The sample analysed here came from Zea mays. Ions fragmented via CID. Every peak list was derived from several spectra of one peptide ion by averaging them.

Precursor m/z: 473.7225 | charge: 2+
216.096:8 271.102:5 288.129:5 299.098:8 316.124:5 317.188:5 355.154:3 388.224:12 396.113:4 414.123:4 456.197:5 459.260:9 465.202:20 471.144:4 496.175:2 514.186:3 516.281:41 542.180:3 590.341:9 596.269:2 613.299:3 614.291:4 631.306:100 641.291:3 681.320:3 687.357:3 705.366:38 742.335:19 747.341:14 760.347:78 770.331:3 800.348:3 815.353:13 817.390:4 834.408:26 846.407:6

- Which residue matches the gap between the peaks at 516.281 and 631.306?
  The spacing comes out at 115.025. That corresponds to aspartate (D), residue mass 115.027.

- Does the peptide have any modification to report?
  No modification to report.

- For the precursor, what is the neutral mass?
  Applying (m/z − 1.00728) × 2 yields 945.430 Da.

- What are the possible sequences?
  1) WEDGAAAAR 0.99

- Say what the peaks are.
  y3 +AAR at 317.19, y4 +A at 388.22, y5 +A at 459.26, y6 +G at 516.28, y7 +D at 631.31, y8 +E at 760.35, b2 +WE at 316.12, y7-18 at 613.30, y8-18 at 742.34, a2 at 288.13, precursor-17(2+) at 465.20

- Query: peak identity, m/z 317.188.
  You are looking at y3 at m/z 317.188, which corresponds to the last 3 residues (AAR), charge 1+.

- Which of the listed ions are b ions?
  b2.

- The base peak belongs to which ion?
  The annotation at m/z 631.306 is y7, which stands for the last 7 residues (DGAAAAR), charge 1+.